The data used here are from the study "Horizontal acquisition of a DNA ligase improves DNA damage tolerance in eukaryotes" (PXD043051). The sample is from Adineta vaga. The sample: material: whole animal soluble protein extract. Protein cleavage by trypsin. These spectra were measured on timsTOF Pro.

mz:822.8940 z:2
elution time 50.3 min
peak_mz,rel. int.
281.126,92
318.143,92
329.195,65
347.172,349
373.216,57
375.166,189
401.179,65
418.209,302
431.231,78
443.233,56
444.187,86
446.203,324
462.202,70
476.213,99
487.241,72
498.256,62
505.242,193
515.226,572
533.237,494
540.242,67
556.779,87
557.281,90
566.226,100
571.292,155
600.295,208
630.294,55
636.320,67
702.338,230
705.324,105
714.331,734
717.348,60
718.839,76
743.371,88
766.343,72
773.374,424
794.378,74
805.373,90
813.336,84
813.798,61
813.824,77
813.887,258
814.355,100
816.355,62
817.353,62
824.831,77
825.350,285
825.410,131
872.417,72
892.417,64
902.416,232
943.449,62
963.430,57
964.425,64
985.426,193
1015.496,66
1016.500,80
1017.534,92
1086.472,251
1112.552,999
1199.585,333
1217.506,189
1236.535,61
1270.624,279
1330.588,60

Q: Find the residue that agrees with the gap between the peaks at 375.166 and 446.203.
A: Between the peaks lies a gap of 71.037, matching alanine (A), for which the residue mass is 71.037.

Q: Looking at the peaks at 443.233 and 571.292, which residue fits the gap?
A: The interval measures 128.059 and matches glutamine (Q), residue mass 128.059.

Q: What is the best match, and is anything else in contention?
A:
  GPGYATPLDAMQNGPR (99%)

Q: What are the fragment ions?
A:
318.14	int(PGY)
329.20	y_3
347.17	a_4
375.17	b_4
418.21	a_5
443.23	y_4
446.20	b_5
571.29	y_5
600.30	y_11^2
702.34	y_6
717.35	y_13^2
773.37	y_7
794.38	y_15^2
813.89	precursor-H2O^2
872.42	b_9
943.45	b_10
1199.59	y_11
1270.62	y_12

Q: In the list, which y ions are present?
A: y3, y4, y5, y6, y7, y11, y12, y13 and y15.